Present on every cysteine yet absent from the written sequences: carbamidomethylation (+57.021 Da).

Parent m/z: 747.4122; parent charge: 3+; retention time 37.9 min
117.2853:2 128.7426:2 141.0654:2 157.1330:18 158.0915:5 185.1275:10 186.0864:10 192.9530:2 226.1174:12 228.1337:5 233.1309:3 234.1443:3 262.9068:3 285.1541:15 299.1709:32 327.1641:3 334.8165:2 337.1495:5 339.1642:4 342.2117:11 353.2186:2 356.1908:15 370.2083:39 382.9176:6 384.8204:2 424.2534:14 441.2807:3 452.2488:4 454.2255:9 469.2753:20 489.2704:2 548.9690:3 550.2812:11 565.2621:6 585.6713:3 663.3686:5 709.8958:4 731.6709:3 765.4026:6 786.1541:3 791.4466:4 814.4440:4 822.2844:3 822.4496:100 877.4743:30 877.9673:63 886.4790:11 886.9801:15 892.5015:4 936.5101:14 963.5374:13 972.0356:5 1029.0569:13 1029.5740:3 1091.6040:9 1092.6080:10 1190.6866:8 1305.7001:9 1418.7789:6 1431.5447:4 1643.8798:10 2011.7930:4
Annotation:
663.37	y5
892.50	y7 +TK
963.54	y8 +A
1091.60	y9 +Q
1190.69	y10 +V
1305.70	y11 +D
1418.78	y12 +L
709.90	y12²⁺
1643.88	y14 +PQ
886.48	y15²⁺ +Q
185.13	b2 +AL
299.17	b3 +N
370.21	b4 +A
469.28	b5 +V
822.45	b8 +QPQ
489.27	y4-H2O
765.40	y13-NH3²⁺
877.47	y15-H2O²⁺
877.97	y15-NH3²⁺
452.25	b5-NH3
157.13	a2
342.21	a4
441.28	a5
158.09	internal-NA-CO
186.09	internal-NA
226.12	internal-QP
228.13	internal-LN
285.15	internal-NAV
454.23	internal-PQLD
886.98	y15²⁺ isotope
1092.61	y9 isotope
Peptide call: ALNAVQPQLDVQATKRFDLL
Confidence in the match: strong, 90%
Mods: none
Elemental formula: C100H166N28O30
Error: -7.9 ppm
Bond coverage: 12 of 19
Observed mass: 2239.215 Da

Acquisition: Sample species: Homo sapiens. Fragmentation technique: HCD.